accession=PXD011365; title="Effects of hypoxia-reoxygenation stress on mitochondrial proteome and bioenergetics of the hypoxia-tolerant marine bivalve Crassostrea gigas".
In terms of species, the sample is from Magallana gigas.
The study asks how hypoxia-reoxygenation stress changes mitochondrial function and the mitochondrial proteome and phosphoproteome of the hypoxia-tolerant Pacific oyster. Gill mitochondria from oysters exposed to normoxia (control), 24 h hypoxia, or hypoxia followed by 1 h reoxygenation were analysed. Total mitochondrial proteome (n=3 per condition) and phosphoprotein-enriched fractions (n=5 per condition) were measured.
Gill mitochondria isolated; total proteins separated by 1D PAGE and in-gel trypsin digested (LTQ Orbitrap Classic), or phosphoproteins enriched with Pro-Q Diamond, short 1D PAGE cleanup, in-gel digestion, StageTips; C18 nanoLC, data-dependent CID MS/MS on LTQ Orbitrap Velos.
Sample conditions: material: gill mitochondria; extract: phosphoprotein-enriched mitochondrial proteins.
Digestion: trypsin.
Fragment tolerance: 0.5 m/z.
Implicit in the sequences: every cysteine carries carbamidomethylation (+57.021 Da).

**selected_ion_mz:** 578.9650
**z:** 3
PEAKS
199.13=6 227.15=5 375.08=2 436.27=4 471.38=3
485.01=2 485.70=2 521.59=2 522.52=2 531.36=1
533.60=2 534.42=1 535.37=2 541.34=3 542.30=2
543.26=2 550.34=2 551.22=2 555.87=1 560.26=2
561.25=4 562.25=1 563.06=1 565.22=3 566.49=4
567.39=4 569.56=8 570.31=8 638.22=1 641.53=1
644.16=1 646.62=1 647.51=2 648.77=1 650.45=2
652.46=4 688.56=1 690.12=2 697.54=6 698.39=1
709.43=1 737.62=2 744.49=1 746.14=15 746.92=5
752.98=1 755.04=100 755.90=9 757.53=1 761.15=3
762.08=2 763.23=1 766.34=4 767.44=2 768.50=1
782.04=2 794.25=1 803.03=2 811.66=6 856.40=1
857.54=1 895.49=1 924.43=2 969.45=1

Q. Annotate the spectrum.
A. 436.27 y3, 565.22 y4, 766.34 y6, 697.54 y11²⁺, 755.04 y12²⁺, 811.66 y13²⁺, 227.15 b2, 650.45 b11²⁺, 746.14 y12-H2O²⁺, 199.13 a2, 767.44 y6 13C

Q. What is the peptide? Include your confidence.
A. LIDTYHLINSEFNR - 99%

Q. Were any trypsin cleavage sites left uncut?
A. No site was missed.

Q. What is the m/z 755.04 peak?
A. m/z 755.04 is assigned as y12²⁺, that is, the last 12 residues (DTYHLINSEFNR), charge 2+.